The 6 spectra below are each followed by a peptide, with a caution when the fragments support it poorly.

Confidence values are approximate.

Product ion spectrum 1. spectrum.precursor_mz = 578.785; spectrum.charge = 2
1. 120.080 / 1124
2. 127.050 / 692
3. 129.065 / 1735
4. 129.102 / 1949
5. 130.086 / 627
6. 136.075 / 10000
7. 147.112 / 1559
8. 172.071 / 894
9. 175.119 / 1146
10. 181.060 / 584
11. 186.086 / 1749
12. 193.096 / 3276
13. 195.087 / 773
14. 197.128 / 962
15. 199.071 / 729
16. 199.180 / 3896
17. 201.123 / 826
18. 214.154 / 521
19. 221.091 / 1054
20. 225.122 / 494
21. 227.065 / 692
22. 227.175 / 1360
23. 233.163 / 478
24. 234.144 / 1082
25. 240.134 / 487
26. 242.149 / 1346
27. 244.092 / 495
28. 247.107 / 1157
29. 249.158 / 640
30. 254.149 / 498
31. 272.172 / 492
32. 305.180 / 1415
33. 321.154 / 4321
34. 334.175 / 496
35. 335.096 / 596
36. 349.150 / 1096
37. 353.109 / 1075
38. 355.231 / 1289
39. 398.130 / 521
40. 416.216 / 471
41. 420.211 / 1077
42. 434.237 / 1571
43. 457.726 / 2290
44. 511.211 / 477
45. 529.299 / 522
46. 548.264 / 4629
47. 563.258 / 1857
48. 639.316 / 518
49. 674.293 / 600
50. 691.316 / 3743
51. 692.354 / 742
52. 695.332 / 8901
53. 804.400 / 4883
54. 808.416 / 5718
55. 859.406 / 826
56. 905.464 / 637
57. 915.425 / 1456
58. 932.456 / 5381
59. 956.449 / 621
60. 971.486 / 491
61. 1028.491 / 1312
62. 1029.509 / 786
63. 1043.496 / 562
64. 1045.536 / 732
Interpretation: GAGYLFGADASK, 0.99
Fragment ions:
120.080  F immonium
129.065  b_2
129.102  y_1-H2O
130.086  y_1-NH3
136.075  Y immonium
147.112  y_1
186.086  b_3
193.096  int GY-CO
221.091  int GY
234.144  y_2
244.092  int GAD
305.180  y_3
321.154  a_4
334.175  int GYL
349.150  b_4
420.211  y_4
548.264  y_6
695.332  y_7
808.416  y_8
971.486  y_9
1028.491  y_10

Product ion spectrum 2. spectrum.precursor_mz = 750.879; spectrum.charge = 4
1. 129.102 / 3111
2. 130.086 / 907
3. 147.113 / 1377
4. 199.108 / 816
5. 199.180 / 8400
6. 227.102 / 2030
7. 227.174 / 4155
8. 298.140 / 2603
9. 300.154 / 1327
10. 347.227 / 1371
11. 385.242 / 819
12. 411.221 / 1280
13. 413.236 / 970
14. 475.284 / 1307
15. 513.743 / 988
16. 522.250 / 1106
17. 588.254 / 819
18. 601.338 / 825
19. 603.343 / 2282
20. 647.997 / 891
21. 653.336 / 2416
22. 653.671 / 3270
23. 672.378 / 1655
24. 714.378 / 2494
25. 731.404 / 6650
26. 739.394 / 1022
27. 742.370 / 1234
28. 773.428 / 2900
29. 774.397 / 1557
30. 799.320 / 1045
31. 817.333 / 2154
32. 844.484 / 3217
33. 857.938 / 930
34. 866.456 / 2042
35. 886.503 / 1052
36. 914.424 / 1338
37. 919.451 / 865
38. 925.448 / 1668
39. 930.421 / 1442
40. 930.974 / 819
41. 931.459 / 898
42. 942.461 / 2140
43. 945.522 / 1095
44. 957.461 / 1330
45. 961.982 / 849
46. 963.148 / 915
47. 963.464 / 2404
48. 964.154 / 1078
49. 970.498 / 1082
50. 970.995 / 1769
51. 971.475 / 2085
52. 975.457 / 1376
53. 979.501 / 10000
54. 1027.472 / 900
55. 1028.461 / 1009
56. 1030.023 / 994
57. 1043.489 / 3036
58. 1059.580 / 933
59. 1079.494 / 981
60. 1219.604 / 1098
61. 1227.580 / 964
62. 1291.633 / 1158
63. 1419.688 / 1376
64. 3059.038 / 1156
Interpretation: ILDNKDNETPEAIKEAC[Carbamidomethyl]NTLQQQSLK, 0.99
Fragment ions:
129.102  y_1-H2O
130.086  y_1-NH3
147.113  y_1
199.108  int TP
199.180  a_2
227.102  int PE
227.174  b_2
298.140  int PEA
347.227  y_3
411.221  int PEAI
475.284  y_4
513.743  b_9-NH3²⁺
522.250  b_9²⁺
603.343  y_5
653.336  y_17³⁺
653.671  y_17³⁺ 13C
714.378  y_6-NH3
731.404  y_6
774.397  y_13²⁺
844.484  y_7
857.938  y_15-NH3²⁺
866.456  y_15²⁺
914.424  b_24³⁺
925.448  y_24³⁺
930.974  y_16²⁺
942.461  b_8
945.522  y_8
963.148  y_25³⁺
970.498  y_17-H2O²⁺
970.995  y_17-NH3²⁺
971.475  b_17²⁺
979.501  y_17²⁺
1030.023  y_18²⁺
1043.489  b_9
1059.580  y_9
1219.604  y_10
1419.688  y_12

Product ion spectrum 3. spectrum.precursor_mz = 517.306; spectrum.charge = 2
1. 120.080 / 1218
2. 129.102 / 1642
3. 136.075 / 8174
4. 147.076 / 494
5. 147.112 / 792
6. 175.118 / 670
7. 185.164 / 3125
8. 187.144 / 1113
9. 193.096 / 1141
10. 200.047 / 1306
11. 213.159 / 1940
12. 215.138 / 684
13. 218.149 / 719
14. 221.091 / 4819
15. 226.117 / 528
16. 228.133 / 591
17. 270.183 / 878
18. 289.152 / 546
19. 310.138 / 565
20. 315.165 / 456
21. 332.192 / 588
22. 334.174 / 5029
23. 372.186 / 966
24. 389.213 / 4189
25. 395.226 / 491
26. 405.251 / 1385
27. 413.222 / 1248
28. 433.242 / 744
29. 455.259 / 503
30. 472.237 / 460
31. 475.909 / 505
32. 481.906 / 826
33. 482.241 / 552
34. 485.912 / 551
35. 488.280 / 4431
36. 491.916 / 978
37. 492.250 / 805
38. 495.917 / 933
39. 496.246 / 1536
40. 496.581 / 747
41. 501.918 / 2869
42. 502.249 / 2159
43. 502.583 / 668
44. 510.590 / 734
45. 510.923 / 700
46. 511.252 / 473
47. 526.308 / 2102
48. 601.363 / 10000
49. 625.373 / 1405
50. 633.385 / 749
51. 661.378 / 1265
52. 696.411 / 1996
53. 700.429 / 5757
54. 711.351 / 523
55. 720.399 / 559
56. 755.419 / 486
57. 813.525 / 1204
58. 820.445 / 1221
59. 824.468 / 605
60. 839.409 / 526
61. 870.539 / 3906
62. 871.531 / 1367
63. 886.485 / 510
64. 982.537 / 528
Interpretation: YGLVLVGNAK, 0.99
Fragment ions:
129.102  y_1-H2O
136.075  Y immonium
147.112  y_1
185.164  int LV-CO
193.096  a_2
213.159  int LV
218.149  y_2
221.091  b_2
315.165  y_3-NH3
332.192  y_3
334.174  b_3
372.186  y_4-NH3
389.213  y_4
433.242  b_4
488.280  y_5
601.363  y_6
700.429  y_7
870.539  y_9

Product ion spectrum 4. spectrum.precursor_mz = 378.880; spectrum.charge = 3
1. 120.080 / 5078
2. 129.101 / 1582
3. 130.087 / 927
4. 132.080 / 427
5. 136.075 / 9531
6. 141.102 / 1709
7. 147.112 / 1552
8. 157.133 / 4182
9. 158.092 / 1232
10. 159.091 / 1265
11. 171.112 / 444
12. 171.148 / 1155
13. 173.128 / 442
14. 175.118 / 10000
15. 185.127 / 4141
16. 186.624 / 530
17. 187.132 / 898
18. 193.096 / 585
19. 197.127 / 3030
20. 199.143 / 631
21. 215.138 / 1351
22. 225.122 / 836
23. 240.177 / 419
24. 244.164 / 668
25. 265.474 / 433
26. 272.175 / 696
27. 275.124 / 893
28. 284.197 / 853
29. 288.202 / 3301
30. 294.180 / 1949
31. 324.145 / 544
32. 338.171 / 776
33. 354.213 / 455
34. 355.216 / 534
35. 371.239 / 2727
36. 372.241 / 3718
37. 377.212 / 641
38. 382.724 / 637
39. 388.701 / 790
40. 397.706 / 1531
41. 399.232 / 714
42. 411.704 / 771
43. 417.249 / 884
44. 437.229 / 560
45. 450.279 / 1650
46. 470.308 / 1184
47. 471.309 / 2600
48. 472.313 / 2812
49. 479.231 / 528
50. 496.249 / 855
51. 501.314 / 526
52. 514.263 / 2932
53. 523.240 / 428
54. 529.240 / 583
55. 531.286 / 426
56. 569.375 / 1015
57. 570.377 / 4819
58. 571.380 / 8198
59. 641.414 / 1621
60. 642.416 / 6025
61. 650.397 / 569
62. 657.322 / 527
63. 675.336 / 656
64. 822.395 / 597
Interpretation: QELNSIFKR, 0.70
Fragment ions:
120.080  F immonium
158.092  y_1-NH3
175.118  y_1
382.724  y_6²⁺
450.279  y_3
650.397  y_5

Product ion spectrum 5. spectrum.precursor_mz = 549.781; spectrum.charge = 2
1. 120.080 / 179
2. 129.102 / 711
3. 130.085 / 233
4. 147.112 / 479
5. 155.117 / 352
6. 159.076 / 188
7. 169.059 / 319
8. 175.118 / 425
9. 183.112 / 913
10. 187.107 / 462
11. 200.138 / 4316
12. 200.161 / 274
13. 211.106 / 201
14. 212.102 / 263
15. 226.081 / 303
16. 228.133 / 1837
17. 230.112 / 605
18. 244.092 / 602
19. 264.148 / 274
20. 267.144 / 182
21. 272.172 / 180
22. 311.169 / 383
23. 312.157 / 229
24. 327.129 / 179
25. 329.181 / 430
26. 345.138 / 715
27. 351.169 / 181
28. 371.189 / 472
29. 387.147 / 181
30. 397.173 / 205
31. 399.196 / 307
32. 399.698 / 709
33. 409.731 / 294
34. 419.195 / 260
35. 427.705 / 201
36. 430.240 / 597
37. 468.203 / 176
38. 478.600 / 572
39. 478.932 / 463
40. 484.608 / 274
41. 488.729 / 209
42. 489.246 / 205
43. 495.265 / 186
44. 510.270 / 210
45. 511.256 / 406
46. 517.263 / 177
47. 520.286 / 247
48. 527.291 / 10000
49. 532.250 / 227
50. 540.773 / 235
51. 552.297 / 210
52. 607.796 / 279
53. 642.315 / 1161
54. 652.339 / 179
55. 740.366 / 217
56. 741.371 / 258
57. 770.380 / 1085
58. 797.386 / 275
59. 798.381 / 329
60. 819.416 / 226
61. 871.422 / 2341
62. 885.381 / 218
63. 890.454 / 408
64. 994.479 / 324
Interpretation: NLTQDPPASR, 0.99
Fragment ions:
159.076  int AS
175.118  y_1
200.138  a_2
211.106  b_2-NH3
212.102  int TQ-H2O
228.133  b_2
230.112  int TQ
244.092  int QD
264.148  y_5²⁺
311.169  b_3-H2O
312.157  b_3-NH3
327.129  int TQD-H2O
329.181  b_3
345.138  int TQD
427.705  y_8-NH3²⁺
430.240  y_4
510.270  y_5-NH3
527.291  y_5
540.773  precursor-H2O²⁺
642.315  y_6
770.380  y_7
871.422  y_8

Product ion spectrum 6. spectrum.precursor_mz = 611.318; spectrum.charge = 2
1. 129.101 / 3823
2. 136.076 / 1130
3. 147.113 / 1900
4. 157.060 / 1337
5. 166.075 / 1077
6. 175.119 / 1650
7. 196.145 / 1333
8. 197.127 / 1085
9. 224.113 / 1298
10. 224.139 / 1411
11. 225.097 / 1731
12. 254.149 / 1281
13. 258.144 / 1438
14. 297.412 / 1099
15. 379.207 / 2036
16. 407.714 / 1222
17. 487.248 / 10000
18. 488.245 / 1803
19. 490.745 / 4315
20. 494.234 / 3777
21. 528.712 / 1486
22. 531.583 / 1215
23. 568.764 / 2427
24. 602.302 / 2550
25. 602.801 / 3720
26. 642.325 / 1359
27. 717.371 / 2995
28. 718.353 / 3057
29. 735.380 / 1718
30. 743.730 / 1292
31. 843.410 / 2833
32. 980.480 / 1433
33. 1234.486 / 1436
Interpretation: QLHGIADPNEK, 0.90
Fragment ions:
129.101  y_1-H2O
147.113  y_1
224.139  b_2-H2O
258.144  y_2-H2O
379.207  b_3
407.714  b_8-H2O²⁺
487.248  y_4
490.745  y_9²⁺
602.302  precursor-H2O²⁺
602.801  precursor-NH3²⁺
717.371  b_7-H2O
718.353  b_7-NH3
735.380  b_7
843.410  y_8
980.480  y_9

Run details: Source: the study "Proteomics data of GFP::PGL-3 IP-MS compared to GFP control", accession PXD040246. The analysed material came from Caenorhabditis elegans. Sample details: material: embryos; treatment: heat stress (26 °C); extract: GFP-Trap immunoprecipitation. Proteolysis: trypsin. The instrument in this experiment was Orbitrap Exploris 480; ions were fragmented by HCD.